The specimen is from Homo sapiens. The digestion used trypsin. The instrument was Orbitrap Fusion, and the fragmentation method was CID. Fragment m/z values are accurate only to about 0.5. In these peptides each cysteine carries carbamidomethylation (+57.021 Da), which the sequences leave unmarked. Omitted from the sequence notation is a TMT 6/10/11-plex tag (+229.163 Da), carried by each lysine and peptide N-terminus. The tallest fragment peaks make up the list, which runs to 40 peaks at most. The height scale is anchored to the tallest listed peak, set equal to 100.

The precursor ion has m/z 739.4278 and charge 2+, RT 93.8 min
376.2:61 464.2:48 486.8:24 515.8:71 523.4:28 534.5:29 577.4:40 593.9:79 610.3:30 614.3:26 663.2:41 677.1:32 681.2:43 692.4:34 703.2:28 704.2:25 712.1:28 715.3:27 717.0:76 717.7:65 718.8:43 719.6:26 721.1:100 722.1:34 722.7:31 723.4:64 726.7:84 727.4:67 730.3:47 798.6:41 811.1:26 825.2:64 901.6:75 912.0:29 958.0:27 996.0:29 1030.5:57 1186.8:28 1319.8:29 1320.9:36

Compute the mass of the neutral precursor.
1476.841 Da, where the mass equals 2 times (m/z − 1.00728).

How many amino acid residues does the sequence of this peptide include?
The peptide has 9 residues.

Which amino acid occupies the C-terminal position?
Lysine (K)

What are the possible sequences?
SFLGYASFK, confident, 99%

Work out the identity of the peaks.
376.2 y1, 464.2 b2, 523.4 y2, 577.4 b3, 610.3 y3, 681.2 y4, 730.3 parent-18^2, 901.6 y6

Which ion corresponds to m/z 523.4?
The m/z 523.4 peak is y2, meaning the last 2 residues (FK), charge 1+.

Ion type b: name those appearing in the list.
b2 and b3.

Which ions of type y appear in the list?
y1, y2, y3, y4 and y6.